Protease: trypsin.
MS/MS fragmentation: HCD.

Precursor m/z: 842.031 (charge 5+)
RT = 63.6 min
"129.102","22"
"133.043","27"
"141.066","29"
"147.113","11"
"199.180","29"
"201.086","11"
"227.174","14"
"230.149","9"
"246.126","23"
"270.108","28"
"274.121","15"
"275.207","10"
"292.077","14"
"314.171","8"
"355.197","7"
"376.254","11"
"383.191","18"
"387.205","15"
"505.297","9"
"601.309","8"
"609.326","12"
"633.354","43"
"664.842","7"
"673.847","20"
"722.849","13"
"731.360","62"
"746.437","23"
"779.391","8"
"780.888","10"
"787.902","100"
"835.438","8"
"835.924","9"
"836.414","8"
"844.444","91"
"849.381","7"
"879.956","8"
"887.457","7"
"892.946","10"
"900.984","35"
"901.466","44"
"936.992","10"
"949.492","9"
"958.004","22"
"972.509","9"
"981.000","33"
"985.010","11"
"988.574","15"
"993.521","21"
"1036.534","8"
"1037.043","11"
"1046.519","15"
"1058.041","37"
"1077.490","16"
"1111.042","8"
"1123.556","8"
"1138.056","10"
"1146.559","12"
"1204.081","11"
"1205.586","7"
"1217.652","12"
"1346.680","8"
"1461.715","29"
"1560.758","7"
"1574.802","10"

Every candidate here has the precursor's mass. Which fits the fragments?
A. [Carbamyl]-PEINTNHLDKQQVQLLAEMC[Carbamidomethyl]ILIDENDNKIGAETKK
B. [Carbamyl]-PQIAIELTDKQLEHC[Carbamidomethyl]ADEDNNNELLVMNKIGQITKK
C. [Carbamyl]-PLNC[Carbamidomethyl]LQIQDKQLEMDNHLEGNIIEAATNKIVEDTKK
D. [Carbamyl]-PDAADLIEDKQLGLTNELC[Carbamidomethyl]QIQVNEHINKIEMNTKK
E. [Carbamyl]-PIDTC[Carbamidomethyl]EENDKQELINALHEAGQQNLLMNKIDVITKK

(A)

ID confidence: 0.99
Marked peaks: 129.102: y1-H2O, 133.043: C(cam) immonium, 141.066: b1, 147.113: y1, 199.180: LL-CO internal, 201.086: AE internal, 227.174: LL internal, 230.149: TK internal, 246.126: C[Carbamidomethyl]I-CO internal, 270.108: b2, 274.121: C[Carbamidomethyl]I internal, 275.207: y2, 292.077: MC[Carbamidomethyl] internal, 314.171: LAE internal, 355.197: a3, 376.254: y3, 383.191: b3, 387.205: C[Carbamidomethyl]IL internal, 505.297: y4, 601.309: b15(3+), 609.326: y11(2+), 633.354: y6, 664.842: y12-H2O(2+), 673.847: y12(2+), 722.849: b12-NH3(2+), 731.360: b12(2+), 746.437: y7, 779.391: y14-NH3(2+), 780.888: b13(2+), 787.902: y14(2+), 835.438: y15-H2O(2+), 844.444: y15(2+), 849.381: b7, 892.946: b15-NH3(2+), 900.984: y16(2+), 901.466: b15(2+), 949.492: b16-NH3(2+), 958.004: b16(2+), 981.000: y17(2+), 985.010: b17-NH3(2+), 988.574: y9, 993.521: b17(2+), 1046.519: y18(2+), 1058.041: b18(2+), 1077.490: b9, 1111.042: y19(2+), 1123.556: b19(2+), 1138.056: y20-NH3(2+), 1146.559: y20(2+), 1205.586: b10, 1217.652: y11, 1346.680: y12, 1461.715: b12, 1560.758: b13, 1574.802: y14